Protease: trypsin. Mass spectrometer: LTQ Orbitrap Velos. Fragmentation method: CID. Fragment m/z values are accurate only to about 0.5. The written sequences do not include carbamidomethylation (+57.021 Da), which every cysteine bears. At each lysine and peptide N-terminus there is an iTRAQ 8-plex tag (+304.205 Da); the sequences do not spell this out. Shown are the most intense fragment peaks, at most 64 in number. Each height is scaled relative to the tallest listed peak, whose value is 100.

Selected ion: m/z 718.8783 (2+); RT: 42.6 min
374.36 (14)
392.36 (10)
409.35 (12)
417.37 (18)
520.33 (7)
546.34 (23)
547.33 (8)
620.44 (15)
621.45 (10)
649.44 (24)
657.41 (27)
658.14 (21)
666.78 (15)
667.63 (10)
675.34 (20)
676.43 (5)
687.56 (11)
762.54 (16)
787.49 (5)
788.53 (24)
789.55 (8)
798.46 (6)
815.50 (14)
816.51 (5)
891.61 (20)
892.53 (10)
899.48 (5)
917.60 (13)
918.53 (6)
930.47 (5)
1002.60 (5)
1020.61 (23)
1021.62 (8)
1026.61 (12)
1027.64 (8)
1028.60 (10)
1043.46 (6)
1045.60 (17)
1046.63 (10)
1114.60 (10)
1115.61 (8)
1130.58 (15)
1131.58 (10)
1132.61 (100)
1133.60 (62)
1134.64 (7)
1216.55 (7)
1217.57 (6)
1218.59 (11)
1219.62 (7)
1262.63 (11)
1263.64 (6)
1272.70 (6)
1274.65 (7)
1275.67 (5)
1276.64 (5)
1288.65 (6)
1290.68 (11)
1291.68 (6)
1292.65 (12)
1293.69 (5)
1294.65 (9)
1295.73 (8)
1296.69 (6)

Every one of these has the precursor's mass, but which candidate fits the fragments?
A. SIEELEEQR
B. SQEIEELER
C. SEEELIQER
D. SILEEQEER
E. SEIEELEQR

Option B: SQEIEELER. Series b and y, matched ions: 4 for A, 14 for B, 7 for C, 4 for D and 5 for E.

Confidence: high
Ions assigned: 417.37: y3+ | 546.34: y4+ | 675.34: y5+ | 788.53: y6+ | 917.60: y7+ | 1045.60: y8+ | 392.36: b1+ | 520.33: b2+ | 649.44: b3+ | 762.54: b4+ | 891.61: b5+ | 1020.61: b6+ | 1262.63: b8+ | 657.41: y5-H2O+ | 899.48: y7-H2O+ | 1028.60: y8-NH3+ | 1002.60: b6-H2O+ | 547.33: y4+ iso1 | 676.43: y5+ iso1 | 789.55: y6+ iso1 | 892.53: b5+ iso1 | 918.53: y7+ iso1 | 1021.62: b6+ iso1 | 1046.63: y8+ iso1 | 1263.64: b8+ iso1